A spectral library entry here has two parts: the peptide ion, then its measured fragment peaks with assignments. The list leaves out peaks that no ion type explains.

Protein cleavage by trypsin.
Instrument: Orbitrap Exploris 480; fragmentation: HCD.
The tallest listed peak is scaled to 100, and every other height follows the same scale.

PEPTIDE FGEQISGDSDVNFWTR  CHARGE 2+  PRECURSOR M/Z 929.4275
	1283.5649=100 y11
	1196.5317=36 y10
	1396.6503=29 y12
	1024.4814=17 y8
	315.1298=15 GEQ internal
	547.2877=15 a5
	334.1391=15 b3
	723.3583=14 y5
	120.0806=12 imm. F
	822.4282=11 y6
	258.1081=11 EQ internal
	575.2816=10 b5
	205.0966=10 b2
	1139.5054=10 y9
	276.1676=8 y2
	175.1190=8 y1
	240.0968=8 EQ-H2O internal
	101.0709=7 imm. Q
	609.3105=6 y4
	187.0713=5 GE internal
Confidence: 99%

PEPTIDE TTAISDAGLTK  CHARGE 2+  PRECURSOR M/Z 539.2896
	875.4821=100 y9
	691.3602=93 y7
	804.4461=56 y8
	256.1289=52 b3-H2O
	175.1053=49 a2
	130.0860=45 y1-NH3
	203.1019=45 b2
	185.0917=44 b2-H2O
	129.1019=41 y1-H2O
	147.1125=28 y1
	274.1378=21 b3
	489.3053=18 y5
	244.0927=15 DAG internal
	201.1227=13 IS internal
	604.3306=12 y6
	173.1285=11 IS-CO internal
Confidence: 90%

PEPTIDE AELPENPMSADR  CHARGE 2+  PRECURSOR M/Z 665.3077
	1016.4454=100 y9
	201.0868=66 b2
	508.7263=58 y9++
	676.3075=45 y6
	790.3507=30 y7
	341.1446=18 PEN internal
	919.3924=18 y8
	227.1024=16 PE internal
	565.2686=16 y10++
	173.0920=16 a2
	199.1078=10 PE-CO internal
	175.1189=10 y1
	1129.5288=8 y10
	314.1712=8 b3
	102.0551=5 imm. E
	448.2154=5 y4
	579.2570=4 y5
	211.1440=3 LP internal
	500.2139=3 y9-NH3++
	183.1491=3 LP-CO internal
Confidence: 99%